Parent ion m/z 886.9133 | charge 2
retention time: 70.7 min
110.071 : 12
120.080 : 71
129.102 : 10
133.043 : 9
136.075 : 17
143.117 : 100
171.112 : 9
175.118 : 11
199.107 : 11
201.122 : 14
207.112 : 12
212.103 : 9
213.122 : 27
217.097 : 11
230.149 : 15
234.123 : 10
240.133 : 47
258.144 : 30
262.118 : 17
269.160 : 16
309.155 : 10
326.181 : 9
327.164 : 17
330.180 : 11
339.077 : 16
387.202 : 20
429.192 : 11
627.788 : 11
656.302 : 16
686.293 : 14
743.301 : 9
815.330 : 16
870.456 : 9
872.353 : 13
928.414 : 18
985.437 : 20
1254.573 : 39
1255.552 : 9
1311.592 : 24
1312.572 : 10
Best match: [Carbamidomethyl]-LSFNPTQLEEQC[Carbamidomethyl]HI 85%
PTMs: carbamidomethylation on the N-terminus and carbamidomethylation on C12 | Molecular formula: C76H117N21O26S | Monoisotopic mass: 1771.8199 Da | Explained intensity: 67% | Source protein: Beta-lactoglobulin (LGB, P02754) | Organism: Bos taurus | Neutral mass: 1771.812 Da
Ions assigned: 269.160 y2 | 429.192 y3 | 686.293 y5 | 815.330 y6 | 928.414 y7 | 1254.573 y10 | 627.788 y10^2 | 171.112 b1 | 258.144 b2 | 240.133 b2-H2O | 387.202 b3-H2O | 143.117 a1 | 230.149 a2 | 199.107 internal PT | 212.103 internal NP | 234.123 internal FN-CO | 262.118 internal FN | 309.155 internal PTQ-H2O | 327.164 internal PTQ | 110.071 imm. H | 120.080 imm. F | 133.043 imm. C(cam)

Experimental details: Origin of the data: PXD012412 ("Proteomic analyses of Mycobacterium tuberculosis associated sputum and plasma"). Species listed for the study: Mycobacterium tuberculosis and Homo sapiens. Conditions of this sample: extract: FASP tryptic digest. Digestion was done with trypsin. Spectra were recorded on Q Exactive using HCD fragmentation.